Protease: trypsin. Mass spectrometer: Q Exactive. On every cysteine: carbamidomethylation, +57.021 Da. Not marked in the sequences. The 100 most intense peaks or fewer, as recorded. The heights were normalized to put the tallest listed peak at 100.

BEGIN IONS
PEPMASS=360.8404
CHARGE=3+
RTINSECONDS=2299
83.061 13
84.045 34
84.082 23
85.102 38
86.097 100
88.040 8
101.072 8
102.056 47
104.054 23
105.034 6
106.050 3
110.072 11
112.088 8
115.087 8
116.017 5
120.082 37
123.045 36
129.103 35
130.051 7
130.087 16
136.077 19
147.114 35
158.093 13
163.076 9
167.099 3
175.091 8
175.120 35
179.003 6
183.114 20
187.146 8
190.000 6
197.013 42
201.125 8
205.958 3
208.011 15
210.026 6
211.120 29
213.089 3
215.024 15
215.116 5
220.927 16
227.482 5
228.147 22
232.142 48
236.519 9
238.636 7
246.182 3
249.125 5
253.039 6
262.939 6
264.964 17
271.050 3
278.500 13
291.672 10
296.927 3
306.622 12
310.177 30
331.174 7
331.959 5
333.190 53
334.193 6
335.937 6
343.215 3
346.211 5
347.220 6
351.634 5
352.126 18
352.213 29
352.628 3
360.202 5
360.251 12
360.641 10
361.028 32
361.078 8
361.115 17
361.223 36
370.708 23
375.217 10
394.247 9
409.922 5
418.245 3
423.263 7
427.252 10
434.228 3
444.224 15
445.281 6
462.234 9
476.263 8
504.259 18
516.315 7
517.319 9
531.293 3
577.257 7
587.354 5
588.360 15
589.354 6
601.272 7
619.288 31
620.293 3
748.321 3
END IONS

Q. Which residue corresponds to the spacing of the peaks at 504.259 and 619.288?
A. The step is 115.029; aspartate (D) has residue mass 115.027 and matches it.

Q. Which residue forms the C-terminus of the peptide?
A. Arginine, i.e. R.

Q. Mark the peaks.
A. 84.045: E-H2O immonium, 88.040: D immonium, 102.056: E immonium, 112.088: R-NH3 immonium, 120.082: F immonium, 158.093: y1-NH3, 167.099: y3++, 175.120: y1, 211.120: b2-NH3, 215.116: y2-NH3, 228.147: b2, 232.142: y2, 333.190: y3, 334.193: y3 isotope, 347.220: a3, 375.217: b3, 444.224: y4-H2O, 462.234: y4, 476.263: a4, 504.259: b4, 577.257: y5, 601.272: b5-H2O, 619.288: b5, 620.293: b5 isotope

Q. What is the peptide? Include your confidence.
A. ARFEDETGR [99%]

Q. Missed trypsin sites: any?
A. 1, namely after R2.

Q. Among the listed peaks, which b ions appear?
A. b2, b3, b4 and b5.